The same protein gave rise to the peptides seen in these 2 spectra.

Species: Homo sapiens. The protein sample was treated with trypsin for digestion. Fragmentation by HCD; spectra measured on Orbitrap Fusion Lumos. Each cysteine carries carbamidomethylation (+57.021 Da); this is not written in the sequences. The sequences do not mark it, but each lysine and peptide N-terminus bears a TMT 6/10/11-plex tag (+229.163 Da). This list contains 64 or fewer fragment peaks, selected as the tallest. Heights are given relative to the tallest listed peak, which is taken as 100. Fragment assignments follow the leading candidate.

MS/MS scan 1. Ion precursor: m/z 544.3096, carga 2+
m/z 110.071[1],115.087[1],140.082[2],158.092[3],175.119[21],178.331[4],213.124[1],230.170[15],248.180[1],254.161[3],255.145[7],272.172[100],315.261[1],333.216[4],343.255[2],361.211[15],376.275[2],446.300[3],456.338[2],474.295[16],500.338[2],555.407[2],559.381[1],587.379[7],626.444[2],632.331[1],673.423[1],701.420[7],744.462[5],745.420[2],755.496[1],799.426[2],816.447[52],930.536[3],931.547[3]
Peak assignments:
272.17 y2
816.45 b5
175.12 y1
474.30 b2
230.17 intact tag
361.21 b1
255.15 y2-17
587.38 b3
701.42 b4
333.22 a1
446.30 a2
254.16 y2-18
158.09 y1-17
799.43 b5-17
559.38 a3
673.42 a4
First choice: MIINDPR
Estimated confidence: secure, 98%

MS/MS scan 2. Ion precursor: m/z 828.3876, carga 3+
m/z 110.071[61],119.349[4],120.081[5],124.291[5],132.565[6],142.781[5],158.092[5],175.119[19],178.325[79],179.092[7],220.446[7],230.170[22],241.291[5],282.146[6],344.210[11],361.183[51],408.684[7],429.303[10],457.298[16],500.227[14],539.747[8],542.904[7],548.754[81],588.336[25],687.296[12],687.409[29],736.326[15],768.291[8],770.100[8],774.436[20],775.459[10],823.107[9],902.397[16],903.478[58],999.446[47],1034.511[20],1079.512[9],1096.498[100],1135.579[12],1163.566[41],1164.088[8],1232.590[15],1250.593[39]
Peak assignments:
1096.50 y11
548.75 y11^2
110.07 H immonium
903.48 b7
361.18 y3
999.45 y10
1163.57 b9
1250.59 b10
687.41 b5
588.34 b4
230.17 intact tag
774.44 b6
1034.51 b8
175.12 y1
457.30 b3
902.40 y9
1232.59 b10-18
500.23 y10^2
687.30 y7
344.21 b2
429.30 a3
539.75 y11-18^2
282.15 internal-PPS
158.09 y1-17
First choice: GGLMVSEMESHPPSQGPGDGER
Estimated confidence: secure, 99%

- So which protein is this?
  Pre-mRNA-processing factor 40 homolog A (PRPF40A, O75400).

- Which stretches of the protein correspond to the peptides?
  GGLMVSEMESHPPSQGPGDGER (10-31), MIINDPR (421-427).

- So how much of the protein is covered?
  29 of its 957 residues (3%).